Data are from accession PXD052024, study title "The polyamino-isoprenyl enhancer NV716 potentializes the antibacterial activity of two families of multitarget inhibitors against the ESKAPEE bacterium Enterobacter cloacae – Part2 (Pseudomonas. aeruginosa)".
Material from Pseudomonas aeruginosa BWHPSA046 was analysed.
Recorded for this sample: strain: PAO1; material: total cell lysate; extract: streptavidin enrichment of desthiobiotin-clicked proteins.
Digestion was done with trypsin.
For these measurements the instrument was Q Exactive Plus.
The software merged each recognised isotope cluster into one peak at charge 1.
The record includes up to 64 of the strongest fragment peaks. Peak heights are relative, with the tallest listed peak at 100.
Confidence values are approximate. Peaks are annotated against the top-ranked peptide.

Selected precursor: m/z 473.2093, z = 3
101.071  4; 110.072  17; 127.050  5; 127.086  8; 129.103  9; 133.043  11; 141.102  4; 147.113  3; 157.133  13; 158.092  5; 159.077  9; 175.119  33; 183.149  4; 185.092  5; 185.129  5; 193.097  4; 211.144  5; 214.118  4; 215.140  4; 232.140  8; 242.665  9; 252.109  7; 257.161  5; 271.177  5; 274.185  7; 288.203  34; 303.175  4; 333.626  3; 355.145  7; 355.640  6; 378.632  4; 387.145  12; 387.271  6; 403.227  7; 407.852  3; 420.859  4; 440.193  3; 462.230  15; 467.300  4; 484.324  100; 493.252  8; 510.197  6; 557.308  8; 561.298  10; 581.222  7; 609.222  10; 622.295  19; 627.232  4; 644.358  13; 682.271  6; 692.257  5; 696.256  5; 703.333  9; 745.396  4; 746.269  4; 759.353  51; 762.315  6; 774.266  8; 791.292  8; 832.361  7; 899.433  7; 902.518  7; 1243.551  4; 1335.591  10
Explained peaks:
y4	484.32
y1	175.12
Imm-H	110.07
y5	644.36
Imm-C(cam)	133.04
b6-64	609.22
y4^2+	242.67
b7	774.27
y2	274.19
y3	387.27
y2-17	257.16
y1-17	158.09
b7-18^2+	378.63
y6	745.40
y4-17	467.30
a7	746.27
What it could be:
1. GGGH(+57.02)C(+57.02)M(+15.99)TC(+57.02)PIVR, 40%
2. (+57.02)-GGGHC(+57.02)M(+15.99)TC(+57.02)PIVR, 35%
The doubt is over which residue is modified.
Observed mass: 1416.606 Da